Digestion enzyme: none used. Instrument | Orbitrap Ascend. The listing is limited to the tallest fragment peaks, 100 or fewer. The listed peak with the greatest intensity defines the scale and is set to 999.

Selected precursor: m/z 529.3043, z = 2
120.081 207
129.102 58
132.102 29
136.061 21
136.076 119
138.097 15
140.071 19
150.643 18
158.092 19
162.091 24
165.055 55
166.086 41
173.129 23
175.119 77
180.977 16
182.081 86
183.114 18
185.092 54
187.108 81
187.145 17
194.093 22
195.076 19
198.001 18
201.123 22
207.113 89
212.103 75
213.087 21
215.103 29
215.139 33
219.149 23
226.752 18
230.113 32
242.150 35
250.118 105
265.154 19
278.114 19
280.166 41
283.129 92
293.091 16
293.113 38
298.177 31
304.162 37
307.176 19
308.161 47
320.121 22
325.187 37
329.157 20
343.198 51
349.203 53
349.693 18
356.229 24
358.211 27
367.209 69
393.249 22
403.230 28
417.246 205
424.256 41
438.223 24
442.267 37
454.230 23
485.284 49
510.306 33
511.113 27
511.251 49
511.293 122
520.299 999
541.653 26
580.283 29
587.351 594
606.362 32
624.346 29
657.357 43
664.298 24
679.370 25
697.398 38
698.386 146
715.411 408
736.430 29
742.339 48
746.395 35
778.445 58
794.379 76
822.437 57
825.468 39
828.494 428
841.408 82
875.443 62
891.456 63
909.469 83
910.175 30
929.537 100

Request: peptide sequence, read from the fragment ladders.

The precursor m/z of 529.3043 at charge 2+ translates to a neutral mass of 1056.594 Da.

y series, reading in from the C-terminus, initial value water plus a proton (19.018):
y1 175.119: +156.101 = R
y2 304.162: +129.043 = E
y3 417.246: +113.084 = L/I
y5 587.351: +170.105 = perhaps A + V, or G + L/I (order unknown)
y6 715.411: +128.060 = Q
y7 828.494: +113.083 = L/I
y8 929.537: +101.043 = T
Subtract the last y ion from the whole peptide (MH+): 128.06 = Q

Reading from the N-terminal end, the b series starts at a proton (1.007):
b2 230.113: +229.106 = perhaps Q + T (order unknown)
b3 343.198: +113.085 = L/I

Result: QTLQ{170.105}LER, incomplete where a mass is shown. Leu and Ile weigh the same, so both are written L.

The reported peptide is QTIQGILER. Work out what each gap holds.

The gap of 170.105 is GI, calculated 170.106.
Peptide mass: 1056.593 Da (calculated).

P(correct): 99%
Interpreted peaks: y1 175.119, y2 304.162, y3 417.246, y5 587.351, y6 715.411, y6^2 358.211, y7 828.494, y8 929.537, b2 230.113, b3 343.198, y1-NH3 158.092, y6-H2O 697.398, y6-NH3 698.386, y6-H2O^2 349.203, y6-NH3^2 349.693, b2-H2O 212.103, b2-NH3 213.087, b3-H2O 325.187, b4-NH3 454.230, b5-NH3 511.251, b7-H2O 736.430, parent-H2O^2 520.299, int TI-CO 187.145, int TI 215.139, int IQ 242.150